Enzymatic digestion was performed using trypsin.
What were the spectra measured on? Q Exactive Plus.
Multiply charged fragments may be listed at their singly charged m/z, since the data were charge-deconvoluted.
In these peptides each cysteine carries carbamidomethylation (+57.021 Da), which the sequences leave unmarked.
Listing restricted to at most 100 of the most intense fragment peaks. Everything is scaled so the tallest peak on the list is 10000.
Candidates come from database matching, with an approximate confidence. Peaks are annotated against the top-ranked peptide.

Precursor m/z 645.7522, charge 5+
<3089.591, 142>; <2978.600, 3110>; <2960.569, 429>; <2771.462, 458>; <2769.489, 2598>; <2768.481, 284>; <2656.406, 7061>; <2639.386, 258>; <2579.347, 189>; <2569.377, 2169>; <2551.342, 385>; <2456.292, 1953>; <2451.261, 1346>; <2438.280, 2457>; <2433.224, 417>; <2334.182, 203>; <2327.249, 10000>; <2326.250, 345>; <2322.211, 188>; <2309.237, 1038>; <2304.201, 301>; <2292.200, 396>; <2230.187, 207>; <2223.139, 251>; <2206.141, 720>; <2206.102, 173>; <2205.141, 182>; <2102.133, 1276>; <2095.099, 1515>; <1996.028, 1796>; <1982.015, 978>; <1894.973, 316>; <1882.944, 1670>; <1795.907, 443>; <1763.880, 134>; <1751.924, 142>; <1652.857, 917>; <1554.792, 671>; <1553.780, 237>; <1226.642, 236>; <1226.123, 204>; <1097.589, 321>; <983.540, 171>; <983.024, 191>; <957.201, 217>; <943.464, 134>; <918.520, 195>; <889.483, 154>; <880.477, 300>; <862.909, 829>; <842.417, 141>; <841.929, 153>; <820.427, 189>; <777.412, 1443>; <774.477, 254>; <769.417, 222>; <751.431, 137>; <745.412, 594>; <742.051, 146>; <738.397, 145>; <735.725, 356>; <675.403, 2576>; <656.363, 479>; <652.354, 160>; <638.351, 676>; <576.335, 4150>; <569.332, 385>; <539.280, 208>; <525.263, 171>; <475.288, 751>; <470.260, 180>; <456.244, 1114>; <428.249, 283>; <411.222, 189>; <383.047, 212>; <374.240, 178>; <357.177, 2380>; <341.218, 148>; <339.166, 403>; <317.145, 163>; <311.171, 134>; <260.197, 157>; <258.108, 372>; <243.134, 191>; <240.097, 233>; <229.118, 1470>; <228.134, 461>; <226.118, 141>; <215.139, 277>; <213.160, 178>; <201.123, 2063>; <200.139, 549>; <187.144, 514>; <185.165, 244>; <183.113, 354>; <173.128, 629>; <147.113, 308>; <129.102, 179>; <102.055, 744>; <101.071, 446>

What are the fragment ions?
y1 = 147.113, y2 = 260.197, y3 = 374.240, y4 = 475.288, y5 = 576.335, y6 = 675.403, y7 = 774.477, y16^2 = 918.520, y18 = 2102.133, y19 = 2230.187, y20 = 2327.249, y21 = 2456.292, y22 = 2569.377, y23 = 2656.406, y24 = 2769.489, b2 = 229.118, b3 = 357.177, b4 = 456.244, b5 = 569.332, b6 = 656.363, b21 = 2451.261, b21^2 = 1226.123, y1-H2O = 129.102, y20-H2O = 2309.237, y21-H2O = 2438.280, y22-H2O = 2551.342, y23-NH3 = 2639.386, y26-H2O = 2978.600, b3-H2O = 339.166, b6-H2O = 638.351, b7-H2O = 751.431, b8-H2O = 880.477, a2 = 201.123, a4 = 428.249, internal-VL-CO = 185.165, internal-QV-CO = 200.139, internal-VL = 213.160, internal-LE-CO = 215.139, internal-PQ = 226.118, internal-QV = 228.134, internal-EQ-H2O = 240.097, internal-LE = 243.134, internal-EQ = 258.108, internal-TTN = 317.145, internal-QVL = 341.218, internal-EQVL = 470.260, Q immonium = 101.071, E immonium = 102.055

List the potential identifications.
VEQVLSLEPQHELKFRGPFTDVVTTNLK, secure, 99%